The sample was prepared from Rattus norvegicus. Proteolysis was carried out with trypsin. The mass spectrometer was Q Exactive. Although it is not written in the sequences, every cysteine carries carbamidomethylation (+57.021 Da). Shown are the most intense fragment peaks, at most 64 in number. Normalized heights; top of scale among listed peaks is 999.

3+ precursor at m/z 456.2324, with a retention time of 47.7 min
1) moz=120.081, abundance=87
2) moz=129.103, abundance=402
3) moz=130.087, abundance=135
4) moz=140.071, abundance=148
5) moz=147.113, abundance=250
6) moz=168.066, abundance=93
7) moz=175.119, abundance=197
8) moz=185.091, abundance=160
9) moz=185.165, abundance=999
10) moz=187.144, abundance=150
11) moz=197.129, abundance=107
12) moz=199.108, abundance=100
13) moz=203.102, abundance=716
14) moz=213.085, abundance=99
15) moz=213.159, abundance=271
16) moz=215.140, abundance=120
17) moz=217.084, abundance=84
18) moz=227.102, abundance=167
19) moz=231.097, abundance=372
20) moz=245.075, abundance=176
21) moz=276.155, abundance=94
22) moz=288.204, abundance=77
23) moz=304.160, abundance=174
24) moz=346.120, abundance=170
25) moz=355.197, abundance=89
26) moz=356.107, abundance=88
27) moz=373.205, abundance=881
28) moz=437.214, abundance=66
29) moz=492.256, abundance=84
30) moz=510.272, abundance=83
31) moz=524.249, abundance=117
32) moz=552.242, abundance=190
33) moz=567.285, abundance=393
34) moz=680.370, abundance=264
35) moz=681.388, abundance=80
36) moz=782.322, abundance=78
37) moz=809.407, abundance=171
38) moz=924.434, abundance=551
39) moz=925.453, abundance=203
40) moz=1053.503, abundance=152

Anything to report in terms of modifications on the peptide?
No, none to report.

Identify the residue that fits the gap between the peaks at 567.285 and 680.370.
Difference 113.085, in line with leucine or isoleucine (L/I) (residue mass 113.084).

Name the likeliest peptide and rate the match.
VLTEDELGHPEK
Chance of being right: 0.99

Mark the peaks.
185.17 is a2+, 373.21 is y3+, 203.10 is int(TE-CO), 924.43 is y8+, 129.10 is y1-H2O+, 567.29 is y5+, 231.10 is int(TE), 213.16 is b2+, 680.37 is y6+, 147.11 is y1+, 245.08 is int(ED), 809.41 is y7+, 227.10 is int(PE), 1053.50 is y9+, 187.14 is int(LT-CO), 130.09 is y1-NH3+, 215.14 is int(LT), 197.13 is int(LT-H2O), 199.11 is int(PE-CO), 213.09 is int(TE-H2O), 276.16 is y2+, 355.20 is y3-H2O+, 492.26 is y4-H2O+, 510.27 is y4+, 437.21 is int(ELGH)

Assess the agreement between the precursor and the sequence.
m/z calculated: 456.2331. Resulting error: -1.6 ppm.

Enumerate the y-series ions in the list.
y1, y2, y3, y4, y5, y6, y7, y8 and y9.

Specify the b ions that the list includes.
b2.